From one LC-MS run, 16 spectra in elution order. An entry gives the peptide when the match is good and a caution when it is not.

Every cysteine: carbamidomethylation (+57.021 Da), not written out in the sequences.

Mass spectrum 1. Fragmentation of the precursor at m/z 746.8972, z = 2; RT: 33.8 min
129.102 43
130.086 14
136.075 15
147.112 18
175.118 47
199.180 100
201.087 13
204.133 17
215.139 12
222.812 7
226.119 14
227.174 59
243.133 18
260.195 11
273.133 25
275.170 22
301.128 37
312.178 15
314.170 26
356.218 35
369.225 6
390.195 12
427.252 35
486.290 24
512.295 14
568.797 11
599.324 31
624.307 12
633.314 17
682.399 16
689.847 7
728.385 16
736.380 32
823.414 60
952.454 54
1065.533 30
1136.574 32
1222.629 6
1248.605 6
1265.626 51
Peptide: IIEALESHSSLHR via the M+1 peak [0.99]
PTMs: none
Calculated monoisotopic mass: 1490.7841 Da
Cleavages seen: 11 of 12
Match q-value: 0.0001
Order not shown by the fragments: S10-L11
Ions assigned: 175.118: y1; 312.178: y2; 512.295: y4; 599.324: y5; 736.380: y6; 823.414: y7; 952.454: y8; 1065.533: y9; 1136.574: y10; 568.797: y10++; 1265.626: y11; 633.314: y11++; 689.847: y12++; 227.174: b2; 356.218: b3; 427.252: b4; 1248.605: y11-NH3; 624.307: y11-H2O++; 199.180: a2; 201.087: EA internal; 215.139: IE-CO internal; 243.133: IE internal; 314.170: IEA internal

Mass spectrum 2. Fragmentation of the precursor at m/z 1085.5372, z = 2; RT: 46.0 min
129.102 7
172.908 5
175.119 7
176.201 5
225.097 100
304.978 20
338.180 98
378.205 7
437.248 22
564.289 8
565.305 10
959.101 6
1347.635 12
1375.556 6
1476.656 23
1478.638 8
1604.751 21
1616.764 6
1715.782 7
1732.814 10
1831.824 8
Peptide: SHLVQKEENYTYIQNFR via the M+1 peak [0.99]
PTMs: none
Calculated monoisotopic mass: 2168.0651 Da
Cleavages seen: 8 of 16
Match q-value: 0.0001
Order not shown by the fragments: S1-H2, E8-I13, Q14-F16
Ions assigned: 175.119: y1; 564.289: y4; 1347.635: y10; 1476.656: y11; 1604.751: y12; 1732.814: y13; 225.097: b2; 338.180: b3; 437.248: b4; 565.305: b5; 1715.782: y13-NH3

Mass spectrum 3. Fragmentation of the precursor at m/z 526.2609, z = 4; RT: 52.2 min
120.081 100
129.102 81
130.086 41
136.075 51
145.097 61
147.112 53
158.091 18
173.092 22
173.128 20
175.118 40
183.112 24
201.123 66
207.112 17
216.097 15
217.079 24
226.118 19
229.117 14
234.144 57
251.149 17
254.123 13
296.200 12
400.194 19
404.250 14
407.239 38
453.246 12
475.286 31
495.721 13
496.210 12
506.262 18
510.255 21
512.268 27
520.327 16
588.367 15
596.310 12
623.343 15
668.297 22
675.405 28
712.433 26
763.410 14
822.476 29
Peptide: TAN[Deamidated]KDHLVNAYNHLFESK [0.70]; alternatively TANKDHLVN[Deamidated]AYNHLFESK [0.05]
These differ only in where the modification sits.
Ions assigned (top candidate): 147.112: y1; 234.144: y2; 510.255: y4; 623.343: y5; 173.092: b2; 668.297: b6; 129.102: y1-H2O; 130.086: y1-NH3; 145.097: a2; 496.210: N[Deamidated]KDH internal; 120.081: Imm-F; 136.075: Imm-Y

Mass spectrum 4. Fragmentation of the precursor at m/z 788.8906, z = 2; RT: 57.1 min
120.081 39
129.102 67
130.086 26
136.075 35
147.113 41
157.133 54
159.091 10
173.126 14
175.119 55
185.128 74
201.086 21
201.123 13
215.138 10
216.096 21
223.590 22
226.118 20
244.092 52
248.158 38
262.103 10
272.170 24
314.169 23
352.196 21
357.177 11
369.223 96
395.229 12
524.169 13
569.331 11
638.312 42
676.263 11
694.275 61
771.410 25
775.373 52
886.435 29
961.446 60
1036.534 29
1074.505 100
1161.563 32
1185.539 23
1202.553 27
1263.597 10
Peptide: LAETSLWHNEFTK via the M+1 peak [0.99]
PTMs: none
Calculated monoisotopic mass: 1574.7729 Da
Cleavages seen: 9 of 12
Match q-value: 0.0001
Order not shown by the fragments: L1-A2, S5-L6, N9-E10
Ions assigned: 147.113: y1; 248.158: y2; 395.229: y3; 638.312: y5; 775.373: y6; 961.446: y7; 1161.563: y9; 185.128: b2; 314.169: b3; 129.102: y1-H2O; 130.086: y1-NH3; 157.133: a2; 120.081: Imm-F; 159.091: Imm-W

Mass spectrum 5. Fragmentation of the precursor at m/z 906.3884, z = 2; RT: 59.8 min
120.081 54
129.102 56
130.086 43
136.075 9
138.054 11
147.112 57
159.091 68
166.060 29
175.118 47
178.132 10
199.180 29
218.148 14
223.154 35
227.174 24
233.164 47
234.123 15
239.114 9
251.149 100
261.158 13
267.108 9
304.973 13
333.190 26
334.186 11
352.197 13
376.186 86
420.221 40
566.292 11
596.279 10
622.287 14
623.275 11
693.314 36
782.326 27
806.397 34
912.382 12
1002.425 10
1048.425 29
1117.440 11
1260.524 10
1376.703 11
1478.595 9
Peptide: LFDMQQHECAMSWK via the M+1 peak [0.99]
PTMs: only the fixed ones
Calculated monoisotopic mass: 1809.7637 Da
Cleavages seen: 7 of 13
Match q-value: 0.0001
Order not shown by the fragments: L1-F2, M4-Q6, H7-E8, C9-M11
Ions assigned: 147.112: y1; 333.190: y2; 420.221: y3; 782.326: y6; 1048.425: y8; 261.158: b2; 376.186: b3; 129.102: y1-H2O; 130.086: y1-NH3; 233.164: a2; 239.114: HE-CO internal; 267.108: HE internal; 120.081: Imm-F; 159.091: Imm-W

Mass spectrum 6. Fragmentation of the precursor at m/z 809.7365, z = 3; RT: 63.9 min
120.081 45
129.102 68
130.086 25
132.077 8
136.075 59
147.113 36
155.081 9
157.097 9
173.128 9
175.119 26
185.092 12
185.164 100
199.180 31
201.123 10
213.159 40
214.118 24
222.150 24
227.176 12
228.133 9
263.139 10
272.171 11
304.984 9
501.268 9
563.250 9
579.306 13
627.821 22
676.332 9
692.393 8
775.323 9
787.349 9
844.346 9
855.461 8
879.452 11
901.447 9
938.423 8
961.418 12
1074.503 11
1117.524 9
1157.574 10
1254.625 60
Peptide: IVSSGN[Deamidated]GKNESVPSTNYLFDAVK [0.75]; alternatively IVSSGNGKN[Deamidated]ESVPSTNYLFDAVK [0.15]
Ions assigned (top candidate): 147.113: y1; 579.306: y5; 692.393: y6; 855.461: y7; 1157.574: y10; 1254.625: y11; 627.821: y11++; 213.159: b2; 1074.503: b11; 129.102: y1-H2O; 130.086: y1-NH3; 185.164: a2; 157.097: PS-CO internal; 185.092: PS internal; 120.081: Imm-F; 136.075: Imm-Y

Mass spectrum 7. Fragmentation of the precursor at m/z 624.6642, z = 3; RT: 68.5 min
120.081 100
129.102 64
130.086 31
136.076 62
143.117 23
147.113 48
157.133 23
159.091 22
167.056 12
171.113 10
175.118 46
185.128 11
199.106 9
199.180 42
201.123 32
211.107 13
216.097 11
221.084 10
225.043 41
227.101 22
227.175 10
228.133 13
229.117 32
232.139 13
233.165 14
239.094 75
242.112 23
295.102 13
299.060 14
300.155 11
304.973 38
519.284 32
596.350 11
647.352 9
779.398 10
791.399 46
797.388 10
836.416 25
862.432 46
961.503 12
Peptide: LNTPEELIVAGSQSGSIR via the M+1 peak [0.90]
PTMs: none
Calculated monoisotopic mass: 1869.9796 Da
Cleavages seen: 7 of 17
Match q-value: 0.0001
Order not shown by the fragments: L1-N2, T3-I8, G11-S12, S14-I17
Ions assigned: 175.118: y1; 519.284: y5; 647.352: y6; 791.399: y8; 862.432: y9; 961.503: y10; 228.133: b2; 211.107: b2-NH3; 779.398: b7-H2O; 216.097: AGS internal

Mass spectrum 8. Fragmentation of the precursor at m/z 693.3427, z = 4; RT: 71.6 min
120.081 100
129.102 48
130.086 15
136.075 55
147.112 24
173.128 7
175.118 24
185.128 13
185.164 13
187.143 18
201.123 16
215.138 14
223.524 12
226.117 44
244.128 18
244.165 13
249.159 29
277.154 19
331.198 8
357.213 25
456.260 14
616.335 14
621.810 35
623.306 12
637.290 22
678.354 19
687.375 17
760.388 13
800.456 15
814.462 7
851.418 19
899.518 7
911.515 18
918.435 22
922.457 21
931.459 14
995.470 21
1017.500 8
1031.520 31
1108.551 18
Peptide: KHLSEHVDAPQLASGFEATINNFDK via the M+2 peak [0.90]
PTMs: none
Calculated monoisotopic mass: 2767.3566 Da
Cleavages seen: 7 of 24
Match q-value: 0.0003
Order not shown by the fragments: K1-A9, P10-Q11, A13-E17, T19-I20, N21-D24
Ions assigned: 147.112: y1; 637.290: y5; 851.418: y7; 922.457: y8; 1017.500: b9; 621.810: b11++; 678.354: b12++; 129.102: y1-H2O; 130.086: y1-NH3; 244.128: y2-H2O; 120.081: Imm-F

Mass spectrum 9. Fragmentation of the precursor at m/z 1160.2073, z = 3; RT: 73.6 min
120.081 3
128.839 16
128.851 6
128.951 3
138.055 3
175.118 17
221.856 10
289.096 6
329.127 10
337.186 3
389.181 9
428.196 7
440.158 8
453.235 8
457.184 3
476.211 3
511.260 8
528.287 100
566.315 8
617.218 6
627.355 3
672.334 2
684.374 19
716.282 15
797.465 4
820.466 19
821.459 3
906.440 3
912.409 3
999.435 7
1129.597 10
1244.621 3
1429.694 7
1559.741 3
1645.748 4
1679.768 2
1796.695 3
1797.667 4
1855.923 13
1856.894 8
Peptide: QCPACVPVSPYQSFPLSEGQDSSSALGVPQQR via the M+2 peak [0.98]
PTMs: only the fixed ones
Calculated monoisotopic mass: 3475.6137 Da
Cleavages seen: 16 of 31
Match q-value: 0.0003
Order not shown by the fragments: Q1-C2, P3-A4, P7-V8, P10-F14, P15-L16, S17-E18, G19-Q20, S22-A25, P29-Q31
Ions assigned: 175.118: y1; 528.287: y4; 627.355: y5; 684.374: y6; 797.465: y7; 1129.597: y11; 1244.621: y12; 1429.694: y14; 1645.748: y16; 1855.923: y18; 289.096: b2; 457.184: b4; 617.218: b5; 716.282: b6; 912.409: b8; 999.435: b9; 511.260: y4-NH3; 440.158: b4-NH3; 329.127: CPA internal; 389.181: PYQ internal; 428.196: PACV internal; 476.211: SPYQ internal; 672.334: PVSPYQ internal; 120.081: Imm-F

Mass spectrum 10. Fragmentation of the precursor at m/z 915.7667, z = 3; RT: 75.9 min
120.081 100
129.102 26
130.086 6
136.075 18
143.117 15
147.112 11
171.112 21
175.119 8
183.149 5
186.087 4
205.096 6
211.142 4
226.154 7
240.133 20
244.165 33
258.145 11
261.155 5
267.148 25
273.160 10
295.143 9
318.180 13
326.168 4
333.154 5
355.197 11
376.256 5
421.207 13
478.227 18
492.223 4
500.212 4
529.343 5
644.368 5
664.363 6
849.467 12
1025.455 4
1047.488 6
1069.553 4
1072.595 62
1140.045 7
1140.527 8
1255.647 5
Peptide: VAFFGQGFFEDEDGKEYIYKEPK via the M+2 peak [0.90]
PTMs: none
Calculated monoisotopic mass: 2742.2853 Da
Cleavages seen: 7 of 22
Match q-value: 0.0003
Order not shown by the fragments: V1-A2, F4-Q6, G7-K15, E16-I18, Y19-E21
Ions assigned: 147.112: y1; 244.165: y2; 664.363: y5; 1069.553: y8; 1047.488: y17++; 171.112: b2; 318.180: b3; 129.102: y1-H2O; 130.086: y1-NH3; 226.154: y2-H2O; 355.197: y3-H2O; 143.117: a2; 186.087: GQ internal; 205.096: FG internal; 240.133: KE-H2O internal; 258.145: KE internal; 267.148: FF-CO internal; 295.143: FF internal; 333.154: FGQ internal; 421.207: KEY internal; 478.227: GKEY internal; 120.081: Imm-F; 136.075: Imm-Y

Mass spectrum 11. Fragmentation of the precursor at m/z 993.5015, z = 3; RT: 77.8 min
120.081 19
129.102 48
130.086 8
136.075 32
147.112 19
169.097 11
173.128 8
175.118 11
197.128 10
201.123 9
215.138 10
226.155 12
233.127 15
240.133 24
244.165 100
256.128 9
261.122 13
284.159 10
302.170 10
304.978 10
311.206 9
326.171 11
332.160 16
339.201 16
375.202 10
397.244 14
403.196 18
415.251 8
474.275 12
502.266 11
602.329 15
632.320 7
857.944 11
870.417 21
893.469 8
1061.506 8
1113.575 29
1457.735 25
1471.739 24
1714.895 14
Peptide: YPAAVSTLEEMAPGTAFKPVIGDSSVDPK via the M+1 peak [0.90]
PTMs: none
Calculated monoisotopic mass: 2976.4790 Da
Cleavages seen: 11 of 28
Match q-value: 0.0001
Order not shown by the fragments: Y1-P2, S6-E10, P13-K18, P19-D23, S24-D27
Ions assigned: 147.112: y1; 244.165: y2; 632.320: y6; 1113.575: y11; 1714.895: y17; 857.944: y17++; 893.469: y18++; 261.122: b2; 332.160: b3; 403.196: b4; 502.266: b5; 1061.506: b10; 129.102: y1-H2O; 130.086: y1-NH3; 226.155: y2-H2O; 233.127: a2; 375.202: a4; 169.097: PA internal; 197.128: PV internal; 215.138: TL internal; 240.133: PAA internal; 256.128: PGT internal; 284.159: STL-H2O internal; 302.170: STL internal; 339.201: PAAV internal; 602.329: PGTAFK internal; 120.081: Imm-F; 136.075: Imm-Y

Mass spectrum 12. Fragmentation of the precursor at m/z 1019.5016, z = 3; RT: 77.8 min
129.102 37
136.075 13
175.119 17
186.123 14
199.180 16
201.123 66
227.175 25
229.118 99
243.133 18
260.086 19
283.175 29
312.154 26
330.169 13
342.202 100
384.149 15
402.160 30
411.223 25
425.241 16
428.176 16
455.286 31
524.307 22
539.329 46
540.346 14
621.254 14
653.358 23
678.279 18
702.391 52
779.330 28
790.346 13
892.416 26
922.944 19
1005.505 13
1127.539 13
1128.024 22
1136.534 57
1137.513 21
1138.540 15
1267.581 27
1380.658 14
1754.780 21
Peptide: DIILESIPTDNPGAHSNLYILTGHQSSY via the M+1 peak [0.90]
PTMs: none
Calculated monoisotopic mass: 3054.4934 Da
Cleavages seen: 9 of 27
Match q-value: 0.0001
Order not shown by the fragments: D1-I2, E5-I7, P8-N11, P12-Y19, G23-Y28
Ions assigned: 678.279: y6; 779.330: y7; 892.416: y8; 1005.505: y9; 922.944: y17++; 1136.534: y21++; 229.118: b2; 342.202: b3; 455.286: b4; 1128.024: y21-NH3++; 201.123: a2; 199.180: II-CO internal; 227.175: II internal; 243.133: LE internal; 384.149: DNPG internal; 428.176: PTDN internal; 136.075: Imm-Y

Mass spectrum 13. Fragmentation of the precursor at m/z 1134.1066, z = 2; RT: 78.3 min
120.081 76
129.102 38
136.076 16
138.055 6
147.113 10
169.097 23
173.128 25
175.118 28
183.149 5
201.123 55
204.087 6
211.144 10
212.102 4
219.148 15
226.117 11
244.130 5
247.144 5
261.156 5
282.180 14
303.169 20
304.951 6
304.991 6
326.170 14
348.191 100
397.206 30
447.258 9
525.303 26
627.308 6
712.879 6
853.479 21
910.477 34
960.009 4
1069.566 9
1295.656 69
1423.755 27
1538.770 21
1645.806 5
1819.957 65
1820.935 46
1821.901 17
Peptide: SLFVPALDKPETDLLSHLDR via the M+1 peak [0.90]
PTMs: none
Calculated monoisotopic mass: 2265.2005 Da
Cleavages seen: 9 of 19
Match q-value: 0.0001
Order not shown by the fragments: S1-L2, P5-L7, P10-E11, T12-D13, L14-D19
Ions assigned: 175.118: y1; 853.479: y7; 1069.566: y9; 1295.656: y11; 1423.755: y12; 1538.770: y13; 1819.957: y16; 910.477: y16++; 960.009: y17++; 201.123: b2; 348.191: b3; 447.258: b4; 173.128: a2; 169.097: PA internal; 219.148: FV-CO internal; 244.130: DK internal; 247.144: FV internal; 282.180: PAL internal; 397.206: PALD internal; 525.303: PALDK internal; 120.081: Imm-F

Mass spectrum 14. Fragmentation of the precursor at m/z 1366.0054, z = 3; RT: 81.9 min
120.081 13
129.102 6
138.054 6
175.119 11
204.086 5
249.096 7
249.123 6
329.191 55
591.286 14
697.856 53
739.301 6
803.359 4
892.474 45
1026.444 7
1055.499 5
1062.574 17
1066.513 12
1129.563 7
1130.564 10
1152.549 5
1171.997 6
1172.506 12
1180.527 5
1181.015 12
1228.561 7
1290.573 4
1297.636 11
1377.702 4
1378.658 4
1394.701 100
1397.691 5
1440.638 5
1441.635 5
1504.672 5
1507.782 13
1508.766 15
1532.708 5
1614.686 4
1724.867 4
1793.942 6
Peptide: QHEDFVWLHDTLTETTDYAGLIIPPAPTKPDFDGPR via the M+3 peak [0.90]
PTMs: none
Calculated monoisotopic mass: 4091.9905 Da
Cleavages seen: 10 of 35
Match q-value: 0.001
Order not shown by the fragments: Q1-L8, H9-G20, P25-A26, P27-K29, P30-D31, F32-D33, G34-P35
Ions assigned: 175.119: y1; 329.191: y3; 591.286: y5; 803.359: y7; 1129.563: y10; 1297.636: y12; 1394.701: y13; 697.856: y13++; 1507.782: y14; 1055.499: b8; 1180.527: b20++; 1377.702: y13-NH3; 249.096: b2-NH3; 739.301: b6-NH3; 1290.573: b10-NH3; 1504.672: b12-NH3; 1026.444: b17-NH3++; 1171.997: b20-NH3++; 1228.561: b21-NH3++; 120.081: Imm-F; 1130.564: y10 isotope; 1172.506: b20-NH3++ isotope

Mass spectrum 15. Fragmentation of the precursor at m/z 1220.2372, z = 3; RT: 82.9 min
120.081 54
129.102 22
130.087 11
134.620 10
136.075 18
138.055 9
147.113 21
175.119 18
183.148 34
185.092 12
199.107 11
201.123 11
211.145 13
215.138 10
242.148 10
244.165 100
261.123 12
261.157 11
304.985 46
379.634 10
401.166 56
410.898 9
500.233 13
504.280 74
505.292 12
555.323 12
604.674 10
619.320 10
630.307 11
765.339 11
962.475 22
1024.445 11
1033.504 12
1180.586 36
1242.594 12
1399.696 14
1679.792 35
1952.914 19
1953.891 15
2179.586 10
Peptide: ITSEQAMQDPYFLEDPLPTSDVFAGCQIPYPK via the M+1 peak [0.90]
PTMs: only the fixed ones
Calculated monoisotopic mass: 3656.7055 Da
Cleavages seen: 9 of 31
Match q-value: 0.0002
Order not shown by the fragments: I1-T2, S3-A6, M7-L17, P18-V22, G25-I28, P29-Y30
Ions assigned: 147.113: y1; 244.165: y2; 504.280: y4; 962.475: y8; 1033.504: y9; 1180.586: y10; 1679.792: y15; 215.138: b2; 630.307: b6; 129.102: y1-H2O; 130.087: y1-NH3; 183.148: PL-CO internal; 199.107: PT internal; 211.145: PL internal; 242.148: QI internal; 261.123: PY internal; 261.157: FL internal; 401.166: PTSD internal; 500.233: PTSDV internal; 765.339: PYFLED internal; 120.081: Imm-F; 136.075: Imm-Y

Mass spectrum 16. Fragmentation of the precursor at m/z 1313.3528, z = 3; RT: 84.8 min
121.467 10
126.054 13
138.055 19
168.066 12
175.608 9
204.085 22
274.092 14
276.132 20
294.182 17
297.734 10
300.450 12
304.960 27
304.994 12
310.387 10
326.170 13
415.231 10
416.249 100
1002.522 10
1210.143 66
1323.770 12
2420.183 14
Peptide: AFGLSEASETALVLEPPVVSMEVQESHVLETLKPATK via the M+1 peak [0.60]
Ions assigned: 416.249: y4; 1323.770: y12; 1210.143: y22++; 276.132: b3; 294.182: PPV internal

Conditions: The origin of the sample is Mus musculus. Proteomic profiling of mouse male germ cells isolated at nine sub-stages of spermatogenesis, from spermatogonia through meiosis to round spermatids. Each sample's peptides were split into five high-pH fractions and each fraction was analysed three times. The sample: material: male germ cells; fraction: fraction 3. Digested with trypsin. Instrument used: Q Exactive HF. Fragmentation used: HCD.